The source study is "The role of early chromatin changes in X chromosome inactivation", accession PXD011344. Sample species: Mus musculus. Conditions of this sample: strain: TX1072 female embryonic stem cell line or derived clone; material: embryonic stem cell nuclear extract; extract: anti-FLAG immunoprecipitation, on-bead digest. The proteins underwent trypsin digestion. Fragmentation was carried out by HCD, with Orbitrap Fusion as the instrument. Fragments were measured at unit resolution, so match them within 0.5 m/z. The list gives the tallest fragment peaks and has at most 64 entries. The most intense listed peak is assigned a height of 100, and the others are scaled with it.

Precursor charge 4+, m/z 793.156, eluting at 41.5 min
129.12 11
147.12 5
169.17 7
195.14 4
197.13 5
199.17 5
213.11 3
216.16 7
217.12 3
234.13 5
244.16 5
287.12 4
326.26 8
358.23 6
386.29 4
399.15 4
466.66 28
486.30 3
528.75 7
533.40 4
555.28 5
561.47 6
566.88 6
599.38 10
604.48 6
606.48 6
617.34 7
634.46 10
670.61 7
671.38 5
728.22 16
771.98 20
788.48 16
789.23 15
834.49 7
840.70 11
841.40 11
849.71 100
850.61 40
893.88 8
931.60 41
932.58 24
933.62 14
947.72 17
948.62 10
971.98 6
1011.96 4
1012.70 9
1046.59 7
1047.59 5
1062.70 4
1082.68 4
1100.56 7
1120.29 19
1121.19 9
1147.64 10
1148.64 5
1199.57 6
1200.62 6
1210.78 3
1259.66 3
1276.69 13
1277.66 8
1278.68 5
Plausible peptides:
1. KRNQPTLANTSENENPVETDPTVTSLVSK (99%)
Intensity explained: 55%
Cleavages seen: 12 of 28
Species: Mus musculus
Measured neutral mass: 3168.595 Da
Order not shown by the fragments: K1-N3, Q4-N15, T22-V23, S25-V27
Fragment ions:
b15(2+): 849.71
y9: 931.60
y9(2+): 466.66
y9 iso1: 932.58
b20(2+): 1120.29
b17(2+): 947.72
b13(2+) or y14-H2O(2+): 728.22
y12: 1276.69
y1-H2O: 129.12
y6: 634.46
y11: 1147.64
b16(3+): 599.38
y12 iso1: 1277.66
y10: 1046.59
y8: 834.49
y2-H2O: 216.16
y6-NH3: 617.34
y11 iso1: 1148.64
y10 iso1: 1047.59
y2: 234.13
y1: 147.12
b19(2+): 1062.70
y5: 533.40
b18(2+): 1011.96
b3: 399.15